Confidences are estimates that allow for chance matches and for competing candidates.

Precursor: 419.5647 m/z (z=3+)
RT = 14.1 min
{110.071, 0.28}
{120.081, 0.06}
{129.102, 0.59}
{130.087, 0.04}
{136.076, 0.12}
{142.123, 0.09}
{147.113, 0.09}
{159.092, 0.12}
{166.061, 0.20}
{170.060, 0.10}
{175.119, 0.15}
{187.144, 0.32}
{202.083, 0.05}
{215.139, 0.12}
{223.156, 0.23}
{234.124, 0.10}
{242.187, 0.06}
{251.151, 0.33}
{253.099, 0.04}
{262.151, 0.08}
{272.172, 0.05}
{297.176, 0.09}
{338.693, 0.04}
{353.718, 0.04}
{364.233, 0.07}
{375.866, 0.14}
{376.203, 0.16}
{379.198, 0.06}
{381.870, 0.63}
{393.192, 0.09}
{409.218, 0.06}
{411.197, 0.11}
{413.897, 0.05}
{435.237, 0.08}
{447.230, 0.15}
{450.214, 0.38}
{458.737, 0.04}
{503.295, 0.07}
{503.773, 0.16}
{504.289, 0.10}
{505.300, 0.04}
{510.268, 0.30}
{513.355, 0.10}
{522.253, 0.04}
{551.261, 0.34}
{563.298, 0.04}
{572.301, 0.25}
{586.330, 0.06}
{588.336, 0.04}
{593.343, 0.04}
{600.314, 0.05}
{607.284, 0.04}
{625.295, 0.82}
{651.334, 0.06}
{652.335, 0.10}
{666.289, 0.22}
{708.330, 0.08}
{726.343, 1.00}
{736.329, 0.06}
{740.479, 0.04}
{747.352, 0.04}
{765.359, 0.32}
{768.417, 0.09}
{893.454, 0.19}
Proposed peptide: IHIKVDTGMSR, 0.99
Precursor error: +1.3 ppm
Share of listed intensity explained: 39%
Bonds covered: 10 of 10
From protein: Alanine racemase (alr, Q6LX41)
Precursor neutral mass: 1255.672 Da
Annotation: 110.071 (imm. H), 175.119 (y1), 223.156 (a2), 251.151 (b2), 262.151 (y2), 353.718 (b6++), 364.233 (b3), 381.870 (y10+++), 393.192 (y3), 447.230 (y8++), 450.214 (y4), 503.773 (y9++), 551.261 (y5), 563.298 (y10-H2O++), 572.301 (y10++), 666.289 (y6), 747.352 (y7-H2O), 765.359 (y7), 893.454 (y8)

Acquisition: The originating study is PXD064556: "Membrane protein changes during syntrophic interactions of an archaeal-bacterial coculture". Species listed for the study: Nitratidesulfovibrio vulgaris str. Hildenborough and Methanococcus maripaludis S2. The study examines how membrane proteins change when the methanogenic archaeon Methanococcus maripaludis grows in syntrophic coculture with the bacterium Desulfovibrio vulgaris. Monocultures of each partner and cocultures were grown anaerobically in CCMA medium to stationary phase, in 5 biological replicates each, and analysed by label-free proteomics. Sample conditions: treatment: monoculture; material: whole cells; medium: CCMA medium, anaerobic, 37 °C; time: stationary phase. Protease for the digest: trypsin. Spectra from Orbitrap Exploris 480, fragmentation method HCD.